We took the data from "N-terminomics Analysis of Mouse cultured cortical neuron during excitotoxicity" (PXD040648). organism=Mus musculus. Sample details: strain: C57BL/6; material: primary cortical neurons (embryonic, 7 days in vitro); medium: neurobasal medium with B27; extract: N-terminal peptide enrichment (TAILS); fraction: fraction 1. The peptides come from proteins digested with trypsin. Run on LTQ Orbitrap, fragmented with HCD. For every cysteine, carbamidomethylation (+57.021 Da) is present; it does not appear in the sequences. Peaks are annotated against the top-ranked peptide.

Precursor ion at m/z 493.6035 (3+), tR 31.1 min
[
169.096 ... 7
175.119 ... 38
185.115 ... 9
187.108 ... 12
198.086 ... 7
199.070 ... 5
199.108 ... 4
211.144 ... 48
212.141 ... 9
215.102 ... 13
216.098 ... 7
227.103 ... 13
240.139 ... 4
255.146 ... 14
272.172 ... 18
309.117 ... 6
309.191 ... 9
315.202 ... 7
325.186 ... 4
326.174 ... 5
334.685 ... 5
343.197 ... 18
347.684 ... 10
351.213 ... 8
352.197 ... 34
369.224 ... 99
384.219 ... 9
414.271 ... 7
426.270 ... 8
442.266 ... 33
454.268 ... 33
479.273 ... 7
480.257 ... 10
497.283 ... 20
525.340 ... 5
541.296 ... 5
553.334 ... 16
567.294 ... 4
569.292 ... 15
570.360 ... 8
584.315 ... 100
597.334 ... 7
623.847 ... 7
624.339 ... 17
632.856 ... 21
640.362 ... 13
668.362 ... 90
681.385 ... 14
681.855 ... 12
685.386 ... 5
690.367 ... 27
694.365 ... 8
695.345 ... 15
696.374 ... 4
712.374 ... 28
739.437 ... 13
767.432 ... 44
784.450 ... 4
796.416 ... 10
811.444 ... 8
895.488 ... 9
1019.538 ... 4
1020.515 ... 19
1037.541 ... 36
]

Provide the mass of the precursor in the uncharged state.
1477.789 Da; that is (m/z − 1.00728) times 3.

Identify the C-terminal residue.
Arginine (R).

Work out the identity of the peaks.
{"y1": 175.119, "y3^2": 185.115, "a2": 187.108, "internal QS-18": 198.086, "internal PE-28": 199.108, "b2": 215.102, "internal QS": 216.098, "internal PE": 227.103, "y2-17": 255.146, "y2": 272.172, "b6-17^2": 326.174, "b6^2": 334.685, "internal DAK(+28.03)": 343.197, "y6-18^2": 347.684, "y3-18": 351.213, "y3-17": 352.197, "y3": 369.224, "b7^2": 384.219, "a4": 414.271, "b4": 442.266, "internal AK(+28.03)PE": 454.268, "y4-18": 479.273, "y4-17": 480.257, "y4": 497.283, "y5-17": 567.294, "y5": 584.315, "y10^2": 597.334, "y11-18^2": 623.847, "y11-17^2": 624.339, "y11^2": 632.856, "a6": 640.362, "b6": 668.362, "y12-17^2": 681.855, "y12^2": 690.367, "y6-18": 694.365, "y6-17": 695.345, "y6": 712.374, "a7": 739.437, "b7": 767.432, "y7": 811.444, "b8": 895.488, "y9-17": 1020.515, "y9": 1037.541}

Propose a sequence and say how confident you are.
VDAK(+28.03)PEVQSQPPR
Confidence in the match: high, 90%

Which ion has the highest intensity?
That's y5 at m/z 584.315, in other words the last 5 residues (SQPPR), charge 1+.

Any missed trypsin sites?
The peptide contains none.